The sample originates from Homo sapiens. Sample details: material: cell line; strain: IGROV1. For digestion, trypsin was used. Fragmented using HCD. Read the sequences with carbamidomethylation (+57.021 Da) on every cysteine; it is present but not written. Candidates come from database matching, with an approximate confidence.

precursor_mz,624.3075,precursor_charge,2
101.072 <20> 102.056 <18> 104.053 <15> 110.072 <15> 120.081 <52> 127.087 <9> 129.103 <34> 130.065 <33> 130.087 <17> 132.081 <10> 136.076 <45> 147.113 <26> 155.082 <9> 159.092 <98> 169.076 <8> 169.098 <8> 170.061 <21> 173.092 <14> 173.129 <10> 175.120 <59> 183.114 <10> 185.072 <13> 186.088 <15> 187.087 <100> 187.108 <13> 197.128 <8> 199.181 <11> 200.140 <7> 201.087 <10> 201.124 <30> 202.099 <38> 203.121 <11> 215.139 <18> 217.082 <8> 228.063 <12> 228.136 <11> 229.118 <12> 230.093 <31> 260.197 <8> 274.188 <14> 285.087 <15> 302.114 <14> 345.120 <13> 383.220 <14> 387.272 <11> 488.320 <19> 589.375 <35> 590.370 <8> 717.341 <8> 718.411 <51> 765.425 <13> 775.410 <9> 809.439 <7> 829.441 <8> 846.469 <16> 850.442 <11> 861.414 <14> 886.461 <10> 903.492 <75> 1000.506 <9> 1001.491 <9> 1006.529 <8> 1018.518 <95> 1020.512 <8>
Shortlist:
#1 [Carbamyl]-WDGQETTLVR: confident
Mods: carbamylation on the N-terminus | Elemental formula: C53H82N16O19 | Species: Homo sapiens | Neutral mass: 1246.600 Da
Fragment ions:
mz,ion
101.072,Q immonium
102.056,E immonium
159.092,W immonium
175.120,y1
186.088,int. GQ
197.128,int. TL-18
202.099,a1
215.139,int. TL
230.093,b1
274.188,y2
345.120,b2
387.272,y3
488.320,y4
718.411,y6
829.441,y7-17
846.469,y7
886.461,y8-17
903.492,y8
1000.506,y9-18
1001.491,y9-17
1018.518,y9